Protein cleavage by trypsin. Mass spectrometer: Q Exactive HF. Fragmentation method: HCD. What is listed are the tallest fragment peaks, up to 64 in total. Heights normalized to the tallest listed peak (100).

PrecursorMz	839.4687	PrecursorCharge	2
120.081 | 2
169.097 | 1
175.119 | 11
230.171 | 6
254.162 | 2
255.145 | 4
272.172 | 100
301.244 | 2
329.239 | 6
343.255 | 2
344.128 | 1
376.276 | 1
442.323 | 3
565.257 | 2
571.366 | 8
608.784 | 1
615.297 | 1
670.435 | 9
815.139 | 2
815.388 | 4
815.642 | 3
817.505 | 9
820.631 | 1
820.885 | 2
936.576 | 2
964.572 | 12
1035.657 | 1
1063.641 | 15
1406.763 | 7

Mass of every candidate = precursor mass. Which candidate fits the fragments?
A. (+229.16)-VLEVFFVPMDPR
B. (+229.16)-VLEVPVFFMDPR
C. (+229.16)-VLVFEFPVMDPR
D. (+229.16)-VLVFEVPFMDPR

(+229.16)-VLEVFFVPMDPR, option A. Looking at matched b and y ions, we get 11 for A, 7 for B, 7 for C and 6 for D.

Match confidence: 99%
Fragment matches: y2 (272.172), b7 (1063.641), b6 (964.572), y1 (175.119), b4 (670.435), b5 (817.505), b3 (571.366), b10 (1406.763), whole tag (230.171), b1 (329.239), y2-NH3 (255.145), b2 (442.323), a1 (301.244), y2-H2O (254.162), a6 (936.576), immonium F (120.081), internal PMD (344.128), y5 (615.297)